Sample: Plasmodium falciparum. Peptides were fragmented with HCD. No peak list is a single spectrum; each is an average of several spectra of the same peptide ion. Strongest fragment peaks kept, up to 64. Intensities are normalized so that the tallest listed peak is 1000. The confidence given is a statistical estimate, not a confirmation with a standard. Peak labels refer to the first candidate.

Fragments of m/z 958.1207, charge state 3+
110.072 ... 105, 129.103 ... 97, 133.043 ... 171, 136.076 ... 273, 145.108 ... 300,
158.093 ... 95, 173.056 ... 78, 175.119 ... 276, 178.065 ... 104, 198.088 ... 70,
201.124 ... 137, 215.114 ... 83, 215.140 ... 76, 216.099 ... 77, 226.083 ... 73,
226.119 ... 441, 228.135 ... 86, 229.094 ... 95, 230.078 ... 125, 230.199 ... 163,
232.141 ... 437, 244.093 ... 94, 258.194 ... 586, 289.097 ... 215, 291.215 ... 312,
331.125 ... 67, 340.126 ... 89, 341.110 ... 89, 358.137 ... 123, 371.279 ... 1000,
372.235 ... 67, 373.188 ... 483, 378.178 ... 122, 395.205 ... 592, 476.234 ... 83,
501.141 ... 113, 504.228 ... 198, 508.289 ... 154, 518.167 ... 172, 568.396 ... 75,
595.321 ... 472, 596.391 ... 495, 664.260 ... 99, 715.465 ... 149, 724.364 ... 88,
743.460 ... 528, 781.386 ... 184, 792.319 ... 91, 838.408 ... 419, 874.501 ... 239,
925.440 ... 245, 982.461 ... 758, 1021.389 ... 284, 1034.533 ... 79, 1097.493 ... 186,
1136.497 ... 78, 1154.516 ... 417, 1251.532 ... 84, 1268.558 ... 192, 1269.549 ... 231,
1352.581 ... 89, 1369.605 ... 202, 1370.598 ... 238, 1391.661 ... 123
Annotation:
175.119 → y1 +R
232.141 → y2 +G
395.205 → y3 +Y
508.289 → y4 +I
595.321 → y5 +S
724.364 → y6 +E
781.386 → y7 +G
838.408 → y8 +G
925.440 → y9 +S
982.461 → y10 +G
258.194 → b1 +[+144.1021]-I
371.279 → b2 +I
596.391 → b4 +PQ
743.460 → b5 +F
874.501 → b6 +M
1034.533 → b7 +C[+57.0215]
1391.661 → b11
158.093 → y1-NH3
215.114 → y2-NH3
378.178 → y3-NH3
1136.497 → y12-NH3
230.199 → a1
568.396 → a4
715.465 → a5
173.056 → int. GD
198.088 → int. TN-H2O
201.124 → int. SI
215.140 → int. IT
216.099 → int. TN
226.083 → int. GGE-H2O
226.119 → int. PQ
229.094 → int. GNG
230.078 → int. GGD
244.093 → int. GGE
289.097 → int. C[+57.0215]Q
331.125 → int. SGGE
358.137 → int. QGGD
373.188 → int. PQF
504.228 → int. PQFM
664.260 → int. PQFMC[+57.0215]
792.319 → int. PQFMC[+57.0215]Q
133.043 → Imm-C(cam)
136.076 → Imm-Y
145.108 → intact tag
Best hit: [+144.1021]-IIPQFMC[+57.0215]QGGDITNGNGSGGESIYGR 99%
Modified residues: an iTRAQ 4-plex tag on the N-terminus and carbamidomethylation on C7
Monoisotopic mass: 2871.3402 Da
Matched intensity: 77%
Backbone bonds with an ion: 17 of 25
Order not shown by the fragments: P3-Q4, Q8-D11, I12-N16